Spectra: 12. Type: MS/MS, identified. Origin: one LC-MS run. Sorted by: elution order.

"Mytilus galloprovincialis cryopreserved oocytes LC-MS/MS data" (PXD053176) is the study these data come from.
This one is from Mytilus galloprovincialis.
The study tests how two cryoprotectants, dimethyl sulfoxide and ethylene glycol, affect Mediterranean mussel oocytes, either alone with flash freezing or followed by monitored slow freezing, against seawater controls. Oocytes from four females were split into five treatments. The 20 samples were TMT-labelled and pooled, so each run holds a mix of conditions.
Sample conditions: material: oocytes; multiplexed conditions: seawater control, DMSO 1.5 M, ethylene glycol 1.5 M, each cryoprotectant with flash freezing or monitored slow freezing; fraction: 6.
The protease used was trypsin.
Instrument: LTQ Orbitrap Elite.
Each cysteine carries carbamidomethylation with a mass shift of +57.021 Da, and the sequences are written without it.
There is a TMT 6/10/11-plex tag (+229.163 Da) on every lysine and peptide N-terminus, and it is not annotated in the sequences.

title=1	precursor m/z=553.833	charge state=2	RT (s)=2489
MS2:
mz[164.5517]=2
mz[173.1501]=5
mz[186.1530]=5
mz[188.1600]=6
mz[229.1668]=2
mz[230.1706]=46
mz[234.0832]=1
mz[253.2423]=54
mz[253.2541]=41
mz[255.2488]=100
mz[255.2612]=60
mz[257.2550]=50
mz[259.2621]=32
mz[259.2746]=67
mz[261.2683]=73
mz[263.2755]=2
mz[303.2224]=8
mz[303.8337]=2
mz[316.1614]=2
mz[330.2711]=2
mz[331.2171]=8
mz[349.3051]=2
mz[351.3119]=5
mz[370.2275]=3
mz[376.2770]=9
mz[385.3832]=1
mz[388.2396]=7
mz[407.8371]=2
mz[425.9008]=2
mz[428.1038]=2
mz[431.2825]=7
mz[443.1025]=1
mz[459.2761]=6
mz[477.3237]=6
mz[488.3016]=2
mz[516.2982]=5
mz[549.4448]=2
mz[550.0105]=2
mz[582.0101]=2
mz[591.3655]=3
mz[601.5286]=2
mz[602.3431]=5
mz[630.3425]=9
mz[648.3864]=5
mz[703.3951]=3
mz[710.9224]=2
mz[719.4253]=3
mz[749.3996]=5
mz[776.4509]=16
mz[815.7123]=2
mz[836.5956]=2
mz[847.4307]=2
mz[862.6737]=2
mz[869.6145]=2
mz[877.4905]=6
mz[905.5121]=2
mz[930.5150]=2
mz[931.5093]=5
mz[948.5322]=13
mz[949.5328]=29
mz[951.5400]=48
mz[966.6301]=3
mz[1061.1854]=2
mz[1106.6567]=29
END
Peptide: TGAGNTK [0.90]
Cleavages seen: 6 of 6 | Observed mass: 1105.651 Da | Order not fixed by the main ion series: none
Explained peaks: 230.17 (tag ion); 303.22 (a_1); 331.22 (b_1); 370.23 (b_2-18); 376.28 (y_1); 388.24 (b_2); 431.28 (a_3); 459.28 (b_3); 477.32 (y_2); 488.30 (a_4); 516.30 (b_4); 591.37 (y_3); 602.34 (a_5); 630.34 (b_5); 648.39 (y_4); 719.43 (y_5); 776.45 (y_6); 1106.66 (prec)

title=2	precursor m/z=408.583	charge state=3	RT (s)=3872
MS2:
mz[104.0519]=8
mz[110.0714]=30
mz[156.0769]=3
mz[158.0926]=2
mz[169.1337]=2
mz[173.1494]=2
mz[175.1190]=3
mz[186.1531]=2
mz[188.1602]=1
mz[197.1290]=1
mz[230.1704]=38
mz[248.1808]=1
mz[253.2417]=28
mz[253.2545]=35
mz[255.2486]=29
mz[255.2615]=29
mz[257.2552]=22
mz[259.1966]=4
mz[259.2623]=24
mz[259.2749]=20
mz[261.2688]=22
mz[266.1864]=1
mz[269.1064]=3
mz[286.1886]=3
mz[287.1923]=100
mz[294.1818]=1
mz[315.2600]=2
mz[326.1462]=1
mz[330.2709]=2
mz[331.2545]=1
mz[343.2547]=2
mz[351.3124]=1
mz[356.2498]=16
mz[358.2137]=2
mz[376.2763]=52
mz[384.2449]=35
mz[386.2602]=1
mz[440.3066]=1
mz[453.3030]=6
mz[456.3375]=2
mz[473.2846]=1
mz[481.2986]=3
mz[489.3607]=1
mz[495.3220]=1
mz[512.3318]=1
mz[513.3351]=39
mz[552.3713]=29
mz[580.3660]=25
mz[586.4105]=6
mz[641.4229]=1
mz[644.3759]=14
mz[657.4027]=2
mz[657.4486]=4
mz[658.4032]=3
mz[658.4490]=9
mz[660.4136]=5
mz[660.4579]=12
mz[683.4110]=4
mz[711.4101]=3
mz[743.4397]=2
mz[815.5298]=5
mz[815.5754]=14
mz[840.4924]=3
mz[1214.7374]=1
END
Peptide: GPPVMHK [0.99]
Cleavages seen: 6 of 6 | Observed mass: 1222.727 Da | Order not fixed by the main ion series: none
Explained peaks: 104.05 (imm M); 110.07 (imm H); 169.13 (PV-28 internal); 197.13 (PV internal); 230.17 (tag ion); 259.20 (a_1); 269.11 (MH internal); 287.19 (b_1); 294.18 (PPV internal); 356.25 (a_2); 376.28 (y_1); 384.24 (b_2); 453.30 (a_3); 481.30 (b_3); 495.32 (y_2-18); 513.34 (y_2); 552.37 (a_4); 580.37 (b_4); 644.38 (y_3); 683.41 (a_5); 711.41 (b_5); 743.44 (y_4); 840.49 (y_5)

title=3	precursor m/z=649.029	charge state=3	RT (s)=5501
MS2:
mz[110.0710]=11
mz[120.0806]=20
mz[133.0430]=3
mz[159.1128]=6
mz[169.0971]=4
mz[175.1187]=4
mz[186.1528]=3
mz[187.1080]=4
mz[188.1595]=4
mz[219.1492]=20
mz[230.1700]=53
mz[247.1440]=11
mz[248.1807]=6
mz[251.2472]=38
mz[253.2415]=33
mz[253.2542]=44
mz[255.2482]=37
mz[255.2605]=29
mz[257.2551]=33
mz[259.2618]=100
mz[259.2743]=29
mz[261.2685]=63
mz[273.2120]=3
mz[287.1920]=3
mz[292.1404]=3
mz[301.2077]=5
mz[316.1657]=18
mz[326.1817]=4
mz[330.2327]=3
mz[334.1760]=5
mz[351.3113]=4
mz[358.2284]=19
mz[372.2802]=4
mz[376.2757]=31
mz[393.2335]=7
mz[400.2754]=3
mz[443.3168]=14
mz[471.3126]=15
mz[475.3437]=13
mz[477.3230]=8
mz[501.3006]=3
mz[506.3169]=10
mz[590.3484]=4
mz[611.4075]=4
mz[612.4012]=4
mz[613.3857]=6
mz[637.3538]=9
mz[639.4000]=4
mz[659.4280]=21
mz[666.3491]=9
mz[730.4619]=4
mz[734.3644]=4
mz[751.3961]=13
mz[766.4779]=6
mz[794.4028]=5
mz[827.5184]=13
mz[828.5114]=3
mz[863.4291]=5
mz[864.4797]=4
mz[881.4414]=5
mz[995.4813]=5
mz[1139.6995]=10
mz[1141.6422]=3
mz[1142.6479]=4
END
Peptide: YLCQSNALPGHVK [0.90]
Cleavages seen: 10 of 12 | Observed mass: 1944.065 Da | Order not fixed by the main ion series: A7-L8, P9-G10
Explained peaks: 110.07 (imm H); 133.04 (imm C(cam)); 230.17 (tag ion); 376.28 (y_1); 393.23 (b_1); 475.34 (y_2); 506.32 (b_2); 612.40 (y_3); 666.35 (b_3); 766.48 (y_5); 794.40 (b_4); 863.43 (b_5-18); 881.44 (b_5); 995.48 (b_6)

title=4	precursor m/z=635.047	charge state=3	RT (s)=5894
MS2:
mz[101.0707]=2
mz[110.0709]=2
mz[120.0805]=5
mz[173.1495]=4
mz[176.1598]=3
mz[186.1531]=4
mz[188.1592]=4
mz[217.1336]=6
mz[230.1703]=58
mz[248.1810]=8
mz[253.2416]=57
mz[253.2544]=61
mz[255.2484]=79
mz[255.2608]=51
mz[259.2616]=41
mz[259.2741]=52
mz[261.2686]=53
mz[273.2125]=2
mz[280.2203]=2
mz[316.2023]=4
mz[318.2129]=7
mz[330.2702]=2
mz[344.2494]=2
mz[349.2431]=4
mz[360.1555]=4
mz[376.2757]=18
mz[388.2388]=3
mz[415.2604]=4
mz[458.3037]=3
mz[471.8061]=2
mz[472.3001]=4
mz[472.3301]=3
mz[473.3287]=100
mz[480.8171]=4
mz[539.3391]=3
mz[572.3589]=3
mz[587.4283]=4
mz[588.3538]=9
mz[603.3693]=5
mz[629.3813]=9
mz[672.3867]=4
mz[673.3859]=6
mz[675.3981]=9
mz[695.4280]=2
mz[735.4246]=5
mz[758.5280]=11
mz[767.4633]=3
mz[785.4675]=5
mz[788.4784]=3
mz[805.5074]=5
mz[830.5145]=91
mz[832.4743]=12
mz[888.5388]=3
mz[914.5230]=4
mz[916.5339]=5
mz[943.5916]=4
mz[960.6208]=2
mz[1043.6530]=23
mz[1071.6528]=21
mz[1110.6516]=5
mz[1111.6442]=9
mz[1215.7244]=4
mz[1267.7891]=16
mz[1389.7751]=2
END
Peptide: KQDLQPFDPK [0.99]
Cleavages seen: 8 of 9 | Observed mass: 1902.119 Da | Order not fixed by the main ion series: Q2-D3
Explained peaks: 101.07 (imm Q); 120.08 (imm F); 230.17 (tag ion); 349.24 (b_2-18(2+)); 360.16 (PFD internal); 376.28 (y_1); 472.30 (b_4(2+)); 473.33 (y_2); 587.43 (b_1); 588.35 (y_3); 735.42 (y_4); 830.51 (b_3); 832.47 (y_5); 943.59 (b_4); 1043.65 (a_5); 1071.65 (b_5)

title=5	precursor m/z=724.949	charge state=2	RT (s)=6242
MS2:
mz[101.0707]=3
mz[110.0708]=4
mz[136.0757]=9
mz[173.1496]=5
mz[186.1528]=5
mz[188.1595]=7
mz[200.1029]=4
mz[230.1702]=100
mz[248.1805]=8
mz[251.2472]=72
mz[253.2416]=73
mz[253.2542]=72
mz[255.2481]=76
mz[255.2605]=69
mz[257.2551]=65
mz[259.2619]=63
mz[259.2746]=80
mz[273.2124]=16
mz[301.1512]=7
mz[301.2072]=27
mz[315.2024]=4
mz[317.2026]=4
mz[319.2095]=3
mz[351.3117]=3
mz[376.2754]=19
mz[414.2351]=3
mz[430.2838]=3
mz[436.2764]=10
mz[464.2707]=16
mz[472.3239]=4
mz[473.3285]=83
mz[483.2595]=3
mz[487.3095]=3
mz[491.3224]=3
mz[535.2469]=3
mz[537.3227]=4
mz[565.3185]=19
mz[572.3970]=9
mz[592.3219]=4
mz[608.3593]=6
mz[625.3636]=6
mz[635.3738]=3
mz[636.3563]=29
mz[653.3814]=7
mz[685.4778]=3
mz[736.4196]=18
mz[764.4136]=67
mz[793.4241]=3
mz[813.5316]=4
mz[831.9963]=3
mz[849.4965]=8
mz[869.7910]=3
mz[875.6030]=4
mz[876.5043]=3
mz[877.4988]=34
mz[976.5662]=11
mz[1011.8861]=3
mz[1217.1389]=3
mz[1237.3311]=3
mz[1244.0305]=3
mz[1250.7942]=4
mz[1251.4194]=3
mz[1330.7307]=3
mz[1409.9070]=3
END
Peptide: AYTAQLVPK [0.99]
Cleavages seen: 8 of 8 | Observed mass: 1447.883 Da | Order not fixed by the main ion series: none
Explained peaks: 101.07 (imm Q); 136.08 (imm Y); 230.17 (tag ion); 273.21 (a_1); 301.15 (TAQ internal); 301.21 (b_1); 376.28 (y_1); 414.24 (TAQL internal); 436.28 (a_2); 464.27 (b_2); 473.33 (y_2); 537.32 (a_3); 565.32 (b_3); 572.40 (y_3); 608.36 (a_4); 636.36 (b_4); 685.48 (y_4); 736.42 (a_5); 764.41 (b_5); 813.53 (y_5); 877.50 (b_6); 976.57 (b_7)

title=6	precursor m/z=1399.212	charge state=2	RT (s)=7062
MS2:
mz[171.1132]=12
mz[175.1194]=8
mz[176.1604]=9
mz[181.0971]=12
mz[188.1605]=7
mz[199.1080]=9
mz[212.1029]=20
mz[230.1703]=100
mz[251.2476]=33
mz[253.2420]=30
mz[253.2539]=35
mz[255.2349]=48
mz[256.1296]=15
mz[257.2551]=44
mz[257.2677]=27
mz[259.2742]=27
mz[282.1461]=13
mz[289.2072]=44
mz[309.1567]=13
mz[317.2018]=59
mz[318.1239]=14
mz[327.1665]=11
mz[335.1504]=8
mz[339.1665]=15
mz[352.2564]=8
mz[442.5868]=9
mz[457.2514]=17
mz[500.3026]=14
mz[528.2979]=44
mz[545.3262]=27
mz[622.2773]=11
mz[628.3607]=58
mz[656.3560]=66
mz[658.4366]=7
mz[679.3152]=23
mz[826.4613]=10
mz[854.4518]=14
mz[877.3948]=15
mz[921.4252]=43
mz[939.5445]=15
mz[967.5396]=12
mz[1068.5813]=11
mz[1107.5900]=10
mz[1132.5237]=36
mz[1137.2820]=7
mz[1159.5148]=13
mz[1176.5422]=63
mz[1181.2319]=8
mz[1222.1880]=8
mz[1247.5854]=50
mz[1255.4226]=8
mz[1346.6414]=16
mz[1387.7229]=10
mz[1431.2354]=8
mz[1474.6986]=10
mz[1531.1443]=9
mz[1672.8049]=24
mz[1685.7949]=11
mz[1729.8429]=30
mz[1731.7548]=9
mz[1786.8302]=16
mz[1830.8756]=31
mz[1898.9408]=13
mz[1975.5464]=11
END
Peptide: SPNQPTLTGPTQVAPGTPTTWTCR [0.99]
Cleavages seen: 15 of 23 | Observed mass: 2796.409 Da | Order not fixed by the main ion series: P2-N3, P5-T6, P10-T11, P15-T17, P18-T20, W21-T22
Explained peaks: 171.11 (VA internal); 175.12 (y_1); 181.10 (PT-18 internal); 199.11 (PT internal); 212.10 (PN internal); 230.17 (tag ion); 256.13 (TGP internal); 289.21 (a_1); 309.16 (QPT-18 internal); 317.20 (b_1); 318.12 (y_2-17); 327.17 (QPT internal); 335.15 (y_2); 500.30 (a_3); 528.30 (b_3); 622.28 (y_4); 628.36 (a_4); 656.36 (b_4); 826.46 (a_6); 854.45 (b_6); 921.43 (y_7); 939.54 (a_7); 967.54 (b_7); 1068.58 (b_8); 1107.59 (b_9-18); 1159.51 (y_10-17); 1176.54 (y_10); 1247.59 (y_11); 1346.64 (y_12); 1474.70 (y_13); 1672.80 (y_15); 1729.84 (y_16); 1830.88 (y_17)

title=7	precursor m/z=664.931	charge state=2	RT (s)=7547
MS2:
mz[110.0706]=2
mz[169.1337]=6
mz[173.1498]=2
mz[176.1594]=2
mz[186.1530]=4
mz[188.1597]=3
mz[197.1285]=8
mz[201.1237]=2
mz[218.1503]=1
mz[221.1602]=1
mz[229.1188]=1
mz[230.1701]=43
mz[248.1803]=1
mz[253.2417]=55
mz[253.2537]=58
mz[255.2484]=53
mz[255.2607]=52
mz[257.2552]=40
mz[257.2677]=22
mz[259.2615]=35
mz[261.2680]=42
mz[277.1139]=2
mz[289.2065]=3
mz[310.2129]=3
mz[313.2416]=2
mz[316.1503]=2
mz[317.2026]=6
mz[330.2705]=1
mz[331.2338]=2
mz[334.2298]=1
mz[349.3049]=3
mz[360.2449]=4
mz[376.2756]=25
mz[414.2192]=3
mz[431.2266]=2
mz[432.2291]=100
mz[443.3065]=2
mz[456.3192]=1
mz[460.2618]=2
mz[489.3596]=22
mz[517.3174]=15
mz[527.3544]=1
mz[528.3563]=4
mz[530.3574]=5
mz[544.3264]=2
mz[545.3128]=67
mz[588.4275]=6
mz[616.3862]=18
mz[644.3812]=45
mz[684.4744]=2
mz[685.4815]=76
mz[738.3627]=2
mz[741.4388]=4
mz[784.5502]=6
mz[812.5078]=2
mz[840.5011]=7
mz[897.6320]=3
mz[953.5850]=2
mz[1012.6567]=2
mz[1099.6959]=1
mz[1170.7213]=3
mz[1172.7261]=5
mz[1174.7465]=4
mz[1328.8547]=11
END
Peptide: SDLVPVLK [0.99]
Cleavages seen: 7 of 7 | Observed mass: 1327.847 Da | Order not fixed by the main ion series: none
Explained peaks: 169.13 (VP-28 internal); 197.13 (VP internal); 201.12 (DL-28 internal); 229.12 (DL internal); 230.17 (tag ion); 289.21 (a_1); 310.21 (LVP internal); 317.20 (b_1); 376.28 (y_1); 414.22 (b_2-18); 432.23 (b_2); 489.36 (y_2); 517.32 (a_3); 545.31 (b_3); 588.43 (y_3); 616.39 (a_4); 644.38 (b_4); 685.48 (y_4); 741.44 (b_5); 784.55 (y_5); 812.51 (a_6); 840.50 (b_6); 897.63 (y_6); 953.59 (b_7); 1012.66 (y_7); 1328.85 (prec)

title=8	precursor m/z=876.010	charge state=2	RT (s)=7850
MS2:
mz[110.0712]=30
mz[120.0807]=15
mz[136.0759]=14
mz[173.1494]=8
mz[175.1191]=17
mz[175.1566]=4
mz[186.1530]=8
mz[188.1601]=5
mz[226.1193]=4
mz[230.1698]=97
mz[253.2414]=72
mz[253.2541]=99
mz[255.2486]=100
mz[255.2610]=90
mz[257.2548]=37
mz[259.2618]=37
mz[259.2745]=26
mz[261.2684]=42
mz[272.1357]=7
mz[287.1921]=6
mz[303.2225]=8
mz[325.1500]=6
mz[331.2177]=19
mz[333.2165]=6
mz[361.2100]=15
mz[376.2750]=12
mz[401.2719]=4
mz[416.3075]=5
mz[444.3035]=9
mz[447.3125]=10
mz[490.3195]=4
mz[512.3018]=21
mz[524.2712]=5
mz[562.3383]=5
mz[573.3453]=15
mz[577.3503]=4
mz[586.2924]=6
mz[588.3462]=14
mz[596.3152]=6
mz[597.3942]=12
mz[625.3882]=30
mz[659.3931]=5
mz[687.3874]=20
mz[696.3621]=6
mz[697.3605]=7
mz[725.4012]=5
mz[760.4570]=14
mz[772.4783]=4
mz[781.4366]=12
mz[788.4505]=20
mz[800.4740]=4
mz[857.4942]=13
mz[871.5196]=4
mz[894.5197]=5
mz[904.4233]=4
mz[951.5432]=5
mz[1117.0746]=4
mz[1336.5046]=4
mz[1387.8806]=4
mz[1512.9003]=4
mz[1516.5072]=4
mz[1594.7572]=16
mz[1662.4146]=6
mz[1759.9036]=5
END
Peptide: TIENIGIGFSNK [0.90]
Cleavages seen: 10 of 11 | Observed mass: 1750.005 Da | Order not fixed by the main ion series: G8-F9
Explained peaks: 120.08 (imm F); 230.17 (tag ion); 303.22 (a_1); 331.22 (b_1); 376.28 (y_1); 416.31 (a_2); 444.30 (b_2); 490.32 (y_2); 573.35 (b_3); 577.35 (y_3); 659.39 (a_4); 687.39 (b_4); 772.48 (a_5); 781.44 (y_5); 800.47 (b_5); 857.49 (b_6); 894.52 (y_6); 951.54 (y_7)
Likely also present: GPQLYHMDPSGTFIQYDAK/3 at m/z 876.12, with 447.31 (y_2); 512.30 (b_3); 562.34 (y_3); 625.39 (b_4); 725.40 (y_4); 788.45 (b_5)

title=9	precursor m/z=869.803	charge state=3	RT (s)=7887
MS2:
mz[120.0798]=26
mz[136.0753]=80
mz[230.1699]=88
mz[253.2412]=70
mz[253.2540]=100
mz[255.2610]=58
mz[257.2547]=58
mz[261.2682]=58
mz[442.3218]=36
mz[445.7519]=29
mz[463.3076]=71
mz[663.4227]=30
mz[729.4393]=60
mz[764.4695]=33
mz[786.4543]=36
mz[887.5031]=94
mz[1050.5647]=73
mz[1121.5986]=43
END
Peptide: LVTADGTYATQSAFSTTTVSK [0.90]
Cleavages seen: 9 of 20 | Observed mass: 2606.387 Da | Order not fixed by the main ion series: L1-V2, T3-D5, T10-T16, T18-V19, S20-K21
Explained peaks: 120.08 (imm F); 136.08 (imm Y); 230.17 (tag ion); 442.32 (b_2); 463.31 (y_2); 663.42 (y_4); 729.44 (b_5); 764.47 (y_5); 786.45 (b_6); 887.50 (b_7); 1050.56 (b_8); 1121.60 (b_9)

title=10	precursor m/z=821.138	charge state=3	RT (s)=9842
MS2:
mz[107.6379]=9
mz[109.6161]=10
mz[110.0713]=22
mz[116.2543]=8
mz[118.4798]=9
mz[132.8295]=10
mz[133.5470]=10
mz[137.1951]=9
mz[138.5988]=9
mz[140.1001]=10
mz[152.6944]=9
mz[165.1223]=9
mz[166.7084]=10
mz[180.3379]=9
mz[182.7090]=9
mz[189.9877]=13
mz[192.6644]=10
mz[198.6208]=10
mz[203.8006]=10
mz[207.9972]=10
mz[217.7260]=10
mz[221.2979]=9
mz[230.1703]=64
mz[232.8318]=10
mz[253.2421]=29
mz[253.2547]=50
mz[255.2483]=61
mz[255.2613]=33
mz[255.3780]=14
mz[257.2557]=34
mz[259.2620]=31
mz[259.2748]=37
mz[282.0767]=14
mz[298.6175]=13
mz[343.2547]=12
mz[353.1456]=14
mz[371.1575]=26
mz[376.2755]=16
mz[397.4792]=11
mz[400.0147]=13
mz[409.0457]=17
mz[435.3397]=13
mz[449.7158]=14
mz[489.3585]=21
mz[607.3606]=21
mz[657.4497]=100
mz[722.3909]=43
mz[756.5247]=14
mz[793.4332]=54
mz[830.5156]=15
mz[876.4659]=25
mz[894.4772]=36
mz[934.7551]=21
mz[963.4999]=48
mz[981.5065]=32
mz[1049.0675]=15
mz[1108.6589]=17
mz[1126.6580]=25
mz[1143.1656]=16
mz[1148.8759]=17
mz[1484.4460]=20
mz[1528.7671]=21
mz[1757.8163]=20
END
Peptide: LYTDATSIQLPGTDVPALK [0.99]
Cleavages seen: 11 of 18 | Observed mass: 2460.392 Da | Order not fixed by the main ion series: Y2-T3, I8-L10, P11-D14, P16-A17
Explained peaks: 230.17 (tag ion); 343.25 (b_1); 371.16 (PGTD internal); 376.28 (y_1); 489.36 (y_2); 607.36 (b_3); 657.45 (y_4); 722.39 (b_4); 756.52 (y_5); 793.43 (b_5); 876.47 (b_6-18); 894.48 (b_6); 963.50 (b_7-18); 981.51 (b_7); 1108.66 (y_9-18); 1126.66 (y_9)

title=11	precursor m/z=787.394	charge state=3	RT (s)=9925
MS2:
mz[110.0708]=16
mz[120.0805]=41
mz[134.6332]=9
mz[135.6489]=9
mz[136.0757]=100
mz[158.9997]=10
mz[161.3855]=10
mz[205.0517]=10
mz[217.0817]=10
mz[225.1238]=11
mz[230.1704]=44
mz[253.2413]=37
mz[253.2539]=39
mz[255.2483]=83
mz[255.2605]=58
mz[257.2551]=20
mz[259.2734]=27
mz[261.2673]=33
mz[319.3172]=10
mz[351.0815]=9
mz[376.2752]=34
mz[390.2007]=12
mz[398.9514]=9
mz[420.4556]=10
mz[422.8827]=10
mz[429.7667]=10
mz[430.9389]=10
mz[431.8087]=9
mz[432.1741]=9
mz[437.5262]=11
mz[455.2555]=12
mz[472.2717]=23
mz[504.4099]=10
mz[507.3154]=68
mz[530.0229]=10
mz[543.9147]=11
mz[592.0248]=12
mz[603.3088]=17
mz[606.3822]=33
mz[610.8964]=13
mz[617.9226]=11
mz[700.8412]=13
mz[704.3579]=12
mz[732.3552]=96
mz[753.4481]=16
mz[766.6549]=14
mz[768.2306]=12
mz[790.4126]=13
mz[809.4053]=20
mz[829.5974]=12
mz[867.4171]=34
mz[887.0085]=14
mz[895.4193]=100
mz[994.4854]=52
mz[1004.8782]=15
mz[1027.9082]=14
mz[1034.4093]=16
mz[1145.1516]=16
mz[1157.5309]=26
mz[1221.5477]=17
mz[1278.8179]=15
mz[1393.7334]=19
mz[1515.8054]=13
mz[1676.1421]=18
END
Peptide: QNMEYVYSSEFFVMK [0.99]
Cleavages seen: 10 of 14 | Observed mass: 2359.160 Da | Order not fixed by the main ion series: Q1-N2, S8-F11
Explained peaks: 120.08 (imm F); 136.08 (imm Y); 217.08 (SE internal); 230.17 (tag ion); 376.28 (y_1); 472.27 (b_2); 507.32 (y_2); 603.31 (b_3); 606.38 (y_3); 704.36 (a_4); 732.36 (b_4); 753.45 (y_4); 867.42 (a_5); 895.42 (b_5); 994.49 (b_6); 1157.53 (b_7)

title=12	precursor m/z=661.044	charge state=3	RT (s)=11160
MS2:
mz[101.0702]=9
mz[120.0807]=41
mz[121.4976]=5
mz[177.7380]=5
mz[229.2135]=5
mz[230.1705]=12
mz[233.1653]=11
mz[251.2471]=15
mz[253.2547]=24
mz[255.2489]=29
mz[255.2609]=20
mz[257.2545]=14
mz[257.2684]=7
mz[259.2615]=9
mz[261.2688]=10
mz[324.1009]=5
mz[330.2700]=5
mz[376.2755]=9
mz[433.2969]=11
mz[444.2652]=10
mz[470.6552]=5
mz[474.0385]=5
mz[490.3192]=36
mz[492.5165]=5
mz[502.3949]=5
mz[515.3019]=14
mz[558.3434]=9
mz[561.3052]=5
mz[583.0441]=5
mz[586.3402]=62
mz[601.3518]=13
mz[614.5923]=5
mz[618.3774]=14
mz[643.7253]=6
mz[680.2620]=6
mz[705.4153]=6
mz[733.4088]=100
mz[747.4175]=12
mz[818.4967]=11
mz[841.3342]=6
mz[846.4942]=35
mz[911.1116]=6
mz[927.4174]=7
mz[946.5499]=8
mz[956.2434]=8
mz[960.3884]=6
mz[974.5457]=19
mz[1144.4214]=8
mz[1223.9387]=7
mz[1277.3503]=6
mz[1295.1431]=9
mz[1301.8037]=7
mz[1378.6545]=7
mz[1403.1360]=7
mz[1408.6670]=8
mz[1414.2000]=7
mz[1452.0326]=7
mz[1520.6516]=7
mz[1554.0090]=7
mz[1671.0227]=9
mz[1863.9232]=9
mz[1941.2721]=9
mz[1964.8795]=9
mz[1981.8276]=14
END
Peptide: VDAAFLQFIEQGGK [0.99]
Cleavages seen: 11 of 13 | Observed mass: 1980.110 Da | Order not fixed by the main ion series: V1-D2, F8-I9
Explained peaks: 101.07 (imm Q); 120.08 (imm F); 230.17 (tag ion); 376.28 (y_1); 433.30 (y_2); 444.27 (b_2); 490.32 (y_3); 515.30 (b_3); 558.34 (a_4); 586.34 (b_4); 601.35 (y_4-17); 618.38 (y_4); 705.42 (a_5); 733.41 (b_5); 747.42 (y_5); 818.50 (a_6); 846.49 (b_6); 946.55 (a_7); 974.55 (b_7)